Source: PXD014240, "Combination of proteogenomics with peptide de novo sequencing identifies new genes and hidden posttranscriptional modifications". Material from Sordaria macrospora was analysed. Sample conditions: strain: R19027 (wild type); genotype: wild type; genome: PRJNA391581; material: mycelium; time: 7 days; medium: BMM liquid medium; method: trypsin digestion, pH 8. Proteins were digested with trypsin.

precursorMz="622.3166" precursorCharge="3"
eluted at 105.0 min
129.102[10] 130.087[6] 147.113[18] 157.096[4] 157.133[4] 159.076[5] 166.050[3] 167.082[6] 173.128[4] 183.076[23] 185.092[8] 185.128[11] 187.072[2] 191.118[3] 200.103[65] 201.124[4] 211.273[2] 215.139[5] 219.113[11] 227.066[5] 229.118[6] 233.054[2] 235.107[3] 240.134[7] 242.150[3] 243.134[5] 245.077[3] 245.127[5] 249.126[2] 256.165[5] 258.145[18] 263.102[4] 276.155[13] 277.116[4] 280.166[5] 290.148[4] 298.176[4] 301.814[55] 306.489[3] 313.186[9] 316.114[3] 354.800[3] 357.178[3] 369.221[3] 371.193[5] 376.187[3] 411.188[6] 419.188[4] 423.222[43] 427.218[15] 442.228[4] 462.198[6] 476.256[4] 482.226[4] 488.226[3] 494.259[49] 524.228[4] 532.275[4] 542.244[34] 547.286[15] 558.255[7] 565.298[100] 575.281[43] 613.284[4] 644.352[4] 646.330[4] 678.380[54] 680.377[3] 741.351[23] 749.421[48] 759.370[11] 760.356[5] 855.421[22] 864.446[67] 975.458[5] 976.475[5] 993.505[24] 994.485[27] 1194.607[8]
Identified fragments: 147.113 y1; 276.155 y2; 423.222 y3; 494.259 y4; 565.298 y5; 678.380 y6; 749.421 y7; 864.446 y8; 200.103 b2; 313.186 b3; 575.281 b5; 759.370 b7; 129.102 y1-H2O; 130.087 y1-NH3; 258.145 y2-H2O; 547.286 y5-H2O; 183.076 b2-NH3; 411.188 b4-NH3; 558.255 b5-NH3; 741.351 b7-H2O; 855.421 b8-NH3; 157.096 internal-PS-CO; 157.133 internal-AL-CO; 159.076 internal-DA-CO; 167.082 internal-PS-H2O; 173.128 internal-SL-CO; 185.092 internal-PS; 185.128 internal-AL; 187.072 internal-DA; 191.118 internal-AF-CO; 201.124 internal-SL; 215.139 internal-LE-CO; 219.113 internal-AF; 227.066 internal-ED-H2O; 229.118 internal-LD; 235.107 internal-DF-CO; 242.150 internal-QL; 243.134 internal-LE; 245.077 internal-ED; 245.127 internal-FP; 256.165 internal-ALA; 263.102 internal-DF; 277.116 internal-FE; 280.166 internal-PSL-H2O; 290.148 internal-AAF; 298.176 internal-PSL; 316.114 internal-EDA; 357.178 internal-QLD; 371.193 internal-DALA; 376.187 internal-LDF; 427.218 internal-PSLE; 542.244 internal-PSLED; 613.284 internal-PSLEDA
Ranking: {"AQLDFPSLEDALAAFEK": "99%"}
Chemical formula: C85H129N19O28; Precursor error: +1.4 ppm; Share of listed intensity explained: 81%; Cleavages seen: 12 of 16; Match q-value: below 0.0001; Protein: Poly [ADP-ribose] polymerase (SMACR_07943, A0A8S8ZSQ9); Precursor neutral mass: 1863.928 Da; Order taken from the database: A1-Q2, D4-F5, P6-S7, L8-E9